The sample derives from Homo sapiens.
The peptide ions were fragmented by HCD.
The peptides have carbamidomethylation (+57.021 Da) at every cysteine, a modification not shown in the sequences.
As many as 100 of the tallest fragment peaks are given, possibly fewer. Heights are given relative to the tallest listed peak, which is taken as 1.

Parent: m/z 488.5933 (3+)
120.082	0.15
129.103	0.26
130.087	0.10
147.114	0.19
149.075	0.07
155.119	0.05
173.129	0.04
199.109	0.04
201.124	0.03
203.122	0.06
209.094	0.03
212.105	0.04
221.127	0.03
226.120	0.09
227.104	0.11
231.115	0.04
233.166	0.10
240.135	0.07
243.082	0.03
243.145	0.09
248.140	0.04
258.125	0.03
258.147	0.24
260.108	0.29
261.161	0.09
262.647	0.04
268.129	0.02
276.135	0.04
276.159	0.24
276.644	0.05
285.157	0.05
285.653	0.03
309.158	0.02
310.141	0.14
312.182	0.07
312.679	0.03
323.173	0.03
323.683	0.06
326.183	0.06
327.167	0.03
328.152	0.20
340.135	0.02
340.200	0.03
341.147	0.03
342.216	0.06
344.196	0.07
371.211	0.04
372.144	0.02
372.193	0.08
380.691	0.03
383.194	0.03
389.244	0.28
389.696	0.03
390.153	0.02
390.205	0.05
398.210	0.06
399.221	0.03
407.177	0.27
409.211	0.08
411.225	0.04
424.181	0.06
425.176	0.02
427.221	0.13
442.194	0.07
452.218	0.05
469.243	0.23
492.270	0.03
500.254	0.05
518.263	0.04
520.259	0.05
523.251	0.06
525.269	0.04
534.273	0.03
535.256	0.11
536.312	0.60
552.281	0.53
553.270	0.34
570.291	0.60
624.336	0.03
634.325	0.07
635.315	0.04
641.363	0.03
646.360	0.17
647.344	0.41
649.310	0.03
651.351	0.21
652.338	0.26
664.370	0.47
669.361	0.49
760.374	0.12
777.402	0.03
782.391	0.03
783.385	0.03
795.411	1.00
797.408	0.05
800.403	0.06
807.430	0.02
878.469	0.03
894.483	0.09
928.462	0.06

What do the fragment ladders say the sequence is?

The 3+ precursor at m/z 488.5933 corresponds to a neutral mass of 1462.758 Da.

Start at 19.018 (water plus a proton) and follow the y series from the C-terminus:
y1 147.114: +128.096 = K
y2 276.159: +129.045 = E
y3 389.244: +113.085 = L/I
y4 536.312: +147.068 = F
y5 664.370: +128.058 = Q
y6 795.411: +131.041 = M
y7 894.483: +99.072 = V
Step from the final y ion to the whole peptide (MH+): 569.28 = a gap, left open

b series, read from the N-terminus, starting from a proton (1.007):
b2 243.145: +242.138 = a gap (could be E + L/I, or K + N, in either order)
b3 340.200: +97.055 = P
b4 469.243: +129.043 = E
b5 570.291: +101.048 = T
b6 669.361: +99.070 = V
b7 800.403: +131.042 = M
b8 928.462: +128.059 = Q

So far the sequence reads {242.138}PETVMQFLEK, with masses in place of the unread parts. L = Leu or Ile.

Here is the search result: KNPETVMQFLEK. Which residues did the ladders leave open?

242.138 Da is KN, whose residues add up to 242.138.
Whole peptide: calculated 1462.749 Da, measured 1462.758.

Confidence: 0.99
Peak identities: {"120.08": "imm F", "129.10": "y1-H2O+", "130.09": "y1-NH3+", "147.11": "y1+", "173.13": "internal TV-CO", "199.11": "internal PE-CO", "201.12": "internal TV", "209.09": "internal PE-H2O", "212.11": "internal NP", "226.12": "b2-NH3+", "227.10": "internal PE", "233.17": "internal FL-CO", "243.15": "b2+", "248.14": "internal QF-CO", "258.15": "y2-H2O+", "260.11": "internal MQ", "261.16": "internal FL", "276.14": "internal QF", "276.16": "y2+", "276.64": "b5-H2O++", "285.65": "b5++", "310.14": "internal PET-H2O", "323.17": "b3-NH3+", "323.68": "y5-H2O++", "326.18": "b6-H2O++", "328.15": "internal PET", "340.20": "b3+", "341.15": "internal NPE", "372.19": "internal FLE-H2O", "389.24": "y3+", "389.70": "y6-NH3++", "390.21": "internal FLE", "398.21": "y6++", "407.18": "internal MQF", "427.22": "internal PETV", "442.19": "internal NPET", "452.22": "b4-NH3+", "469.24": "b4+", "518.26": "internal QFLE", "520.26": "internal MQFL", "536.31": "y4+", "552.28": "b5-H2O+", "553.27": "b5-NH3+", "570.29": "b5+", "641.36": "a6+", "646.36": "y5-H2O+", "647.34": "y5-NH3+", "651.35": "b6-H2O+", "652.34": "b6-NH3+", "664.37": "y5+", "669.36": "b6+", "777.40": "y6-H2O+", "782.39": "b7-H2O+", "783.39": "b7-NH3+", "795.41": "y6+", "800.40": "b7+", "894.48": "y7+", "928.46": "b8+"}